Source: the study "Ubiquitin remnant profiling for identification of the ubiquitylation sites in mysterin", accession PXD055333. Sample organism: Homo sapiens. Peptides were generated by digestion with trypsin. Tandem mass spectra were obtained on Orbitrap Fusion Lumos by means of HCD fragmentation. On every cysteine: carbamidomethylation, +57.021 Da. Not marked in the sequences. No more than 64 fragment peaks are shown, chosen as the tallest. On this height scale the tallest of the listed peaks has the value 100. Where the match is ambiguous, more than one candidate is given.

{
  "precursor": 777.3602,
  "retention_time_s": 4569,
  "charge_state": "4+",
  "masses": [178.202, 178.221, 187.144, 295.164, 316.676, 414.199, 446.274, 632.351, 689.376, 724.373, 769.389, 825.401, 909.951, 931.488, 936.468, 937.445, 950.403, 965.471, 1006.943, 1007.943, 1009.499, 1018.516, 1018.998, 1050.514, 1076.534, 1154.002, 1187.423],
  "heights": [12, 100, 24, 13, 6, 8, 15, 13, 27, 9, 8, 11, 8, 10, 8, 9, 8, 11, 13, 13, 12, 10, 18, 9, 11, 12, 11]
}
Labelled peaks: y3 at 446.27, y4 at 632.35, y4^2 at 316.68, y5 at 689.38, y7 at 931.49, b9 at 1187.42, b15^2 at 950.40, b16^2 at 1006.94, y8-18 at 1076.53, y16-17^2 at 1009.50
Best hit: WLHCDACEDVCDKPLLYEIGWGK[GG]K
Assignment confidence: 85%
Next best: something else 15%
Modified residues: a diglycine remnant of ubiquitin on K23
Calculated monoisotopic mass: 3105.4147 Da
Precursor error: -1.0 ppm
Cleavages seen: 7 of 23
Species: Homo sapiens
Observed mass: 3105.412 Da
Residues whose order the peaks leave open: W1-D9, V10-L15, E18-I19, G22-K24